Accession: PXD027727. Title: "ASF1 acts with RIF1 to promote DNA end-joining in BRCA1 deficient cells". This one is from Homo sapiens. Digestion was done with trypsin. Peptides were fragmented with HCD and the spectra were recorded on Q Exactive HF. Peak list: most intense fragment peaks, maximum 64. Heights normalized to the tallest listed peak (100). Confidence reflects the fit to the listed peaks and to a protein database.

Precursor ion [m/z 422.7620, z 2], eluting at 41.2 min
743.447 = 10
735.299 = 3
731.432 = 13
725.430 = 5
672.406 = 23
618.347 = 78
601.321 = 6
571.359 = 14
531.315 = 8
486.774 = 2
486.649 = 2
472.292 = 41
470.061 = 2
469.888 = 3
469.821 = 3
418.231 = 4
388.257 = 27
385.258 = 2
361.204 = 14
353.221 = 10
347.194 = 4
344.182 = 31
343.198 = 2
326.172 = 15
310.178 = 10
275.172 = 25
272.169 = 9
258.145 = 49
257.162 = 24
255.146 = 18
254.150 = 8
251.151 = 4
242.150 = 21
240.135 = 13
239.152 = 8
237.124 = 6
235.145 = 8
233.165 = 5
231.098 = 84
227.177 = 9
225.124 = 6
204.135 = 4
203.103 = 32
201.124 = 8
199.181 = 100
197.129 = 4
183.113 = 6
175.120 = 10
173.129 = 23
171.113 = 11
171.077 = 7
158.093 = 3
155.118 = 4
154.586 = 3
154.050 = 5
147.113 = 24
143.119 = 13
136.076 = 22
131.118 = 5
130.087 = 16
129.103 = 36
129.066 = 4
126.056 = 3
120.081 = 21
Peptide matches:
1) LLETLQK - low, 40%
2) ILSLAAEK - very low, 35%
3) none of these - very low, 25%
The fragments do not clearly separate these candidates.
Fragment assignments, taking the likeliest candidate: y1 147.113, y2 275.172, y3 388.257, y5 618.347, y6 731.432, b2 227.177, y1-H2O 129.103, y1-NH3 130.087, y2-H2O 257.162, y2-NH3 258.145, y5-NH3 601.321, a2 199.181, int LET-H2O 326.172, int TLQ 343.198, int LET 344.182
Likely co-fragmented peptide: VATVSLPR, 2+, precursor 421.76. Ions: b2 171.113, y1 175.120, y3 385.258, y4 472.292, y5 571.359, y6 672.406, y7 743.447